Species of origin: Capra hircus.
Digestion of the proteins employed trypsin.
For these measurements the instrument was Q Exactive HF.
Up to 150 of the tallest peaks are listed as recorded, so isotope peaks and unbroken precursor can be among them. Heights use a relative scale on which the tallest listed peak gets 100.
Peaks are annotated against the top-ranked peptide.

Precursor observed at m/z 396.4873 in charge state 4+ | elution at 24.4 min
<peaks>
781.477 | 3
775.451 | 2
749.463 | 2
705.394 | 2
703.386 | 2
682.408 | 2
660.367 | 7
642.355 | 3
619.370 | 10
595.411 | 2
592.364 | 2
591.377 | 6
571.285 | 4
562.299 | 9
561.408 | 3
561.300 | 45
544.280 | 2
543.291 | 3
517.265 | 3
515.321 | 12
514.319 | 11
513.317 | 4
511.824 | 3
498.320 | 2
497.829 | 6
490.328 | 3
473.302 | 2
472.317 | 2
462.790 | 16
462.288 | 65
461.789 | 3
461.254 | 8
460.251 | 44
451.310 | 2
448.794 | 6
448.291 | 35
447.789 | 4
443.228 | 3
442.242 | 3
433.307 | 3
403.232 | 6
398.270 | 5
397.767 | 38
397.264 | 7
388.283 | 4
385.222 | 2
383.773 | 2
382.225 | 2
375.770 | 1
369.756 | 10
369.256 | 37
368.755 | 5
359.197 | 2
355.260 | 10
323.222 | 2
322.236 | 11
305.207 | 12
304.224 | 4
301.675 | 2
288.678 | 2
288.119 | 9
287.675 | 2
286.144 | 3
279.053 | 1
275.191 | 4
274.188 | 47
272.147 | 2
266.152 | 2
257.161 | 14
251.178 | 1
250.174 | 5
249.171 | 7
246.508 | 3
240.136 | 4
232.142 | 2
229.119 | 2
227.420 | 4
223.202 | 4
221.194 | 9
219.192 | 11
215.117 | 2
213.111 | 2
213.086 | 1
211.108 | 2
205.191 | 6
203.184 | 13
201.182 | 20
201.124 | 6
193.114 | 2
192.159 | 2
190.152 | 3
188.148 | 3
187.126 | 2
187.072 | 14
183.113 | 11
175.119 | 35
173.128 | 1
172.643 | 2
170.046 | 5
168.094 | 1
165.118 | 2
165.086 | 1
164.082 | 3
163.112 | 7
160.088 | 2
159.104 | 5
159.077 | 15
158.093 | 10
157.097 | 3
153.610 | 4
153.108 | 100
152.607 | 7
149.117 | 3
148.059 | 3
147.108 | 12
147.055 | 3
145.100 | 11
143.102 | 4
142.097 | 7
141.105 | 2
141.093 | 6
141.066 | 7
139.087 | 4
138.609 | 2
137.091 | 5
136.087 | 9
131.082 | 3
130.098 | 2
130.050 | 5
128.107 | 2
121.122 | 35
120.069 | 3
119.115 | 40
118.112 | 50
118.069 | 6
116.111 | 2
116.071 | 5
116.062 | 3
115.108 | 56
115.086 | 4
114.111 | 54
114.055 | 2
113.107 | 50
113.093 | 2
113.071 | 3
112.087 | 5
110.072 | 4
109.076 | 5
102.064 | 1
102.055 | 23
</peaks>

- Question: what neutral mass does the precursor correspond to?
  1581.920 Da, where the mass equals 4 times (m/z − 1.00728).

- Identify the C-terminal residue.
  Arginine, written R.

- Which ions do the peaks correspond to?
  m/z 175.119: y1 +R
m/z 274.188: y2 +V
m/z 403.232: y3 +E
m/z 460.251: y4 +G
m/z 561.300: y5 +T
m/z 660.367: y6 +V
m/z 369.256: b1++ +(+304.21)-K(+304.21)
m/z 462.288: b3++ +GE
m/z 511.824: b4++ +V
m/z 158.093: y1-NH3
m/z 257.161: y2-NH3
m/z 385.222: y3-H2O
m/z 193.114: y3-H2O++
m/z 442.242: y4-H2O
m/z 443.228: y4-NH3
m/z 543.291: y5-H2O
m/z 544.280: y5-NH3
m/z 272.147: y5-H2O++
m/z 642.355: y6-H2O
m/z 288.119: internal TGE
m/z 102.055: immonium E
m/z 112.087: immonium R-NH3
m/z 113.107: reporter ion
m/z 114.111: reporter ion
m/z 115.108: reporter ion
m/z 116.111: reporter ion
m/z 118.112: reporter ion
m/z 119.115: reporter ion
m/z 121.122: reporter ion
m/z 275.191: y2 iso1
m/z 369.756: b1++ iso1
m/z 461.254: y4 iso1
m/z 462.790: b3++ iso1
m/z 562.299: y5 iso1

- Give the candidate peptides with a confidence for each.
  #1 (+304.21)-K(+304.21)GEVTGEVR, confident, 99%

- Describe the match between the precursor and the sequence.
  The m/z calculates to 396.4898, so the error is -6.2 ppm.

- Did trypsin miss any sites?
  1 missed: after K1.

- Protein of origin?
  Filamin A (FLNA, A0A452E7C9), residues 1801 to 1809 (shared; other genes: 1).